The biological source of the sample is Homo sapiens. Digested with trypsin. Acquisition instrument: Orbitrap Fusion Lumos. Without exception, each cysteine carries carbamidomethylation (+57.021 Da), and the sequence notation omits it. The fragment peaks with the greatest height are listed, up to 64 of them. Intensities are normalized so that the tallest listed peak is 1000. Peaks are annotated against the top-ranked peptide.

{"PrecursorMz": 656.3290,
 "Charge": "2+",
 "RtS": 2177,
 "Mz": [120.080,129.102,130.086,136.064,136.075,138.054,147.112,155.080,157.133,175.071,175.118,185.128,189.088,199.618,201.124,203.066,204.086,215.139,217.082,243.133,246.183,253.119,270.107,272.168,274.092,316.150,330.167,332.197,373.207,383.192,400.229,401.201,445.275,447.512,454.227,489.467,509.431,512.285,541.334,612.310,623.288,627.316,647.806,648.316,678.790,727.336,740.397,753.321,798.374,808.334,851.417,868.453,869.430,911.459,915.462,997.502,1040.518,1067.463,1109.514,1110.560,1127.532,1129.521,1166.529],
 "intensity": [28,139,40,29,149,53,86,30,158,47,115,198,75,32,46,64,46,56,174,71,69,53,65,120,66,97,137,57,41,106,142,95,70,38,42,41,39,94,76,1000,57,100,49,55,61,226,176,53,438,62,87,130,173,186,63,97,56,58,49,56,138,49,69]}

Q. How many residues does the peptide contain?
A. The peptide has 12 residues.

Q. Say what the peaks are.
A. 175.118 (y_1 +R), 272.168 (y_2 +P), 400.229 (y_3 +Q), 612.310 (y_5 +PD), 727.336 (y_6 +D), 798.374 (y_7 +A), 911.459 (y_8 +L), 1127.532 (y_10 +SE), 185.128 (b_2 +LA), 401.201 (b_4 +SE), 1109.514 (y_10-H2O), 383.192 (b_4-H2O), 157.133 (a_2), 373.207 (a_4), 189.088 (internal-SE-CO), 215.139 (internal-EL-CO), 217.082 (internal-SE), 243.133 (internal-EL), 330.167 (internal-SEL)

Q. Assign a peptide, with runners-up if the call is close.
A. LASELADPDQPR
P(correct): 0.99
Likely also present: SDLEQLDHEVK/2 at m/z 656.82, with 147.112 (y_1), 203.066 (b_2), 246.183 (y_2), 316.150 (b_3), 512.285 (y_4), 740.397 (y_6), 868.453 (y_7), 1067.463 (b_9), 1166.529 (b_10)